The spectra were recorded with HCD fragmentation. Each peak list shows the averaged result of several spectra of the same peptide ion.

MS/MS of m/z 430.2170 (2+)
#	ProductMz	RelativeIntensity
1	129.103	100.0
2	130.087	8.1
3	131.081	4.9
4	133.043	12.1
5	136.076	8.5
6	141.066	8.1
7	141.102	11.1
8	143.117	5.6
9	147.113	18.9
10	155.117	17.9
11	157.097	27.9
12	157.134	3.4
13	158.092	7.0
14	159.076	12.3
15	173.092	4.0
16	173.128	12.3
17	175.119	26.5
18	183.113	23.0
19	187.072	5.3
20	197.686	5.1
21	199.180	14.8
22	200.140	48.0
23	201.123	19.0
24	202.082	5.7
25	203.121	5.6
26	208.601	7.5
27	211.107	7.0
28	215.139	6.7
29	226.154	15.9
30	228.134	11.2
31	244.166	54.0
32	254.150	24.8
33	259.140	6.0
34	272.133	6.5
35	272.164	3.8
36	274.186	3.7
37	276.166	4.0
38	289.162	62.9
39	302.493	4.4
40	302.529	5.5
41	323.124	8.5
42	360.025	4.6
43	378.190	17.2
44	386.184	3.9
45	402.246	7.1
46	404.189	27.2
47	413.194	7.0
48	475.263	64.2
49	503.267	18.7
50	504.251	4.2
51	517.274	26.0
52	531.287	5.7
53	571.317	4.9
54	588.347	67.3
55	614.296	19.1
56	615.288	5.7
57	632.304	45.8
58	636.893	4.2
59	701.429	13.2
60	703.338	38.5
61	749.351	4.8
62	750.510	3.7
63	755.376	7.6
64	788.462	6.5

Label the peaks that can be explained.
{"a2": 129.103, "b2": 157.097, "y1-NH3": 158.092, "int AD-CO": 159.076, "y1": 175.119, "int AD": 187.072, "a3": 200.140, "b3": 228.134, "y4^2+": 259.140, "y2-NH3": 272.133, "y2": 289.162, "y3-H2O": 386.184, "y3": 404.189, "y4": 517.274, "y5-H2O": 614.296, "y5": 632.304, "y6": 703.338}

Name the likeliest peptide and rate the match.
GVADLDNR
Reliability: 99%